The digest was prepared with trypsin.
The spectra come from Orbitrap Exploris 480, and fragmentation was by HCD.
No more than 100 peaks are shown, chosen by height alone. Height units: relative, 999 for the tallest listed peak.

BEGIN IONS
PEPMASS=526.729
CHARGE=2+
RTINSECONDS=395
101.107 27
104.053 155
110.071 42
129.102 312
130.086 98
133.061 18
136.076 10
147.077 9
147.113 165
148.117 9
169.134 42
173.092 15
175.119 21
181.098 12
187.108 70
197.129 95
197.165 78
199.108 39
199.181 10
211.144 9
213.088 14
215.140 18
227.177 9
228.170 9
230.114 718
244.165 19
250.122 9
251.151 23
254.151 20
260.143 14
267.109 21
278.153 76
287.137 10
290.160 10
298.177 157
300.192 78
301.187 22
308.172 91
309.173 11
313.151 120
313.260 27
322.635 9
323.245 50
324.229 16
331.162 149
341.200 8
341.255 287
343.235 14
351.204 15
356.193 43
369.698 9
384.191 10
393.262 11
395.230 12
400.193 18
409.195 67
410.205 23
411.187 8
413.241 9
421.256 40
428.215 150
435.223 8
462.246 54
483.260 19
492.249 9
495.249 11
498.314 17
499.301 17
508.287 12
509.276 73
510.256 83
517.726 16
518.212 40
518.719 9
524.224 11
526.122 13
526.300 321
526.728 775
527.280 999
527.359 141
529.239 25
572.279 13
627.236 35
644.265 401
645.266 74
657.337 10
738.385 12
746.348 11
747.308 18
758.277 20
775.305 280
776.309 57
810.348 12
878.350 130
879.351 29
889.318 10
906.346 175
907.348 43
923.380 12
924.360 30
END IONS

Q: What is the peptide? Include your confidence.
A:
- RNEEDMMK | 98%

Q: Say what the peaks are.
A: 101.107 [Imm-K]; 104.053 [Imm-M]; 129.102 [y1-H2O]; 130.086 [y1-NH3]; 147.113 [y1]; 148.117 [y1 isotope]; 260.143 [y2-H2O]; 278.153 [y2]; 322.635 [b5++]; 400.193 [b3]; 409.195 [y3]; 517.726 [p-H2O++]; 518.212 [p-NH3++]; 524.224 [y4]; 526.728 [p++]; 529.239 [b4]; 627.236 [b5-NH3]; 644.265 [b5]; 645.266 [b5 isotope]; 747.308 [a6]; 758.277 [b6-NH3]; 775.305 [b6]; 776.309 [b6 isotope]; 878.350 [a7]; 879.351 [a7 isotope]; 889.318 [b7-NH3]; 906.346 [b7]; 907.348 [b7 isotope]

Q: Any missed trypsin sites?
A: 1 skipped, after R1.

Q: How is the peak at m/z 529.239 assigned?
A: The ion observed at m/z 529.239 is b4. It represents the first 4 residues (RNEE), charge 1+.

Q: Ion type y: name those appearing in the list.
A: y1, y2, y3 and y4.